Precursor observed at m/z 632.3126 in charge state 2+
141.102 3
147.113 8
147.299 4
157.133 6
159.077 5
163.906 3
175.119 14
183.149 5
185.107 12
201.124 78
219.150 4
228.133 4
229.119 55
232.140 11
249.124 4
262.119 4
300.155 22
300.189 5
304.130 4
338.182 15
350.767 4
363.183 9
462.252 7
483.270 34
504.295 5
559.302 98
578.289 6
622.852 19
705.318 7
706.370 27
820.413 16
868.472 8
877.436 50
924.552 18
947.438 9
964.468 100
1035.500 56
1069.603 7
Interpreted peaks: [(175.119, "y1 +R"), (232.140, "y2 +G"), (363.183, "y3 +M"), (462.252, "y4 +V"), (559.302, "y5 +P"), (706.370, "y6 +F"), (820.413, "y7 +N"), (877.436, "y8 +G"), (964.468, "y9 +S"), (1035.500, "y10 +A"), (229.119, "b2 +DL"), (300.155, "b3 +A"), (705.318, "b7"), (947.438, "y9-NH3"), (201.124, "a2"), (159.077, "internal AS"), (262.119, "internal NF")]
Proposed peptide: DLASGNFPVMGR (confident, 99%)
Modified residues: none
Chemical formula: C54H86N16O17S
Calculated mass: 1262.6078 Da
Precursor error: +2.3 ppm
Explained intensity: 76%
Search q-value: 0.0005
Taxon: Arabidopsis thaliana
Neutral mass: 1262.611 Da
Cleavage: one end was not made by the enzyme

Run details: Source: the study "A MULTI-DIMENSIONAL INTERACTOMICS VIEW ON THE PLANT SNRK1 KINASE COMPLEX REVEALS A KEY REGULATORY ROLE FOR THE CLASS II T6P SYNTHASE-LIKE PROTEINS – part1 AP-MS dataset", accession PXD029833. The biological source of the sample is Arabidopsis thaliana. The proteins were cleaved with trypsin.